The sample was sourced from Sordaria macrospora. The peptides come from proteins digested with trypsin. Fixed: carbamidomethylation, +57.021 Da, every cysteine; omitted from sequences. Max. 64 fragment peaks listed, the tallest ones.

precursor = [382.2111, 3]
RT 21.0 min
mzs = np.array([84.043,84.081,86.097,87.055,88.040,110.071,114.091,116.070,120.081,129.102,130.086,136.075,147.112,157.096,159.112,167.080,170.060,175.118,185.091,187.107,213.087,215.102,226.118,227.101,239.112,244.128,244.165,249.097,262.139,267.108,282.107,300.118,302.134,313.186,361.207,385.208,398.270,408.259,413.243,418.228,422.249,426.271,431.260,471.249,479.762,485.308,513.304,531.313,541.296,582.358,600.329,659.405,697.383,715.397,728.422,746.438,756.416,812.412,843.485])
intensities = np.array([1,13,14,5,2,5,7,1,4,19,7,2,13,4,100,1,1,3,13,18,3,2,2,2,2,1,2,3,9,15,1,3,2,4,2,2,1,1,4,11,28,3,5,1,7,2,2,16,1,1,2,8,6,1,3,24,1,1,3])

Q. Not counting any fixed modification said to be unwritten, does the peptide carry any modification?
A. Negative.

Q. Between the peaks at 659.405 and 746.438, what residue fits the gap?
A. The residue mass of serine (S) is 87.032, which matches the gap of 87.033.

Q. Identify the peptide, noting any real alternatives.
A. {"SVDPSKLGVDK": "99%"}

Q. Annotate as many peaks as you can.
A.
imm(K-NH3) 84.081
imm(L/I) 86.097
imm(D) 88.040
y1-H2O 129.102
y1-NH3 130.086
y1 147.112
internal GV 157.096
a2 159.112
internal PS-H2O 167.080
internal PS 185.091
b2 187.107
internal DP 213.087
internal VD 215.102
y2-H2O 244.128
y2 262.139
internal DPS-H2O 282.107
internal DPS 300.118
b3 302.134
internal PSK 313.186
y3 361.207
internal LGVD 385.208
y8-H2O(2+) 413.243
y4 418.228
y8(2+) 422.249
internal PSKL 426.271
y9-NH3(2+) 471.249
y9(2+) 479.762
y5-H2O 513.304
y5 531.313
internal PSKLGV 582.358
y6 659.405
y7-H2O 728.422
y7 746.438
y8 843.485

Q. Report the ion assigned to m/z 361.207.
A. Ion: y3. m/z: 361.207. Corresponds to the last 3 residues (VDK), charge 1+.

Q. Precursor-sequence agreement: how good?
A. The computed m/z is 382.2118; the error is therefore -1.8 ppm.

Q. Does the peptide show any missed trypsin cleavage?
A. 1 missed, following K6.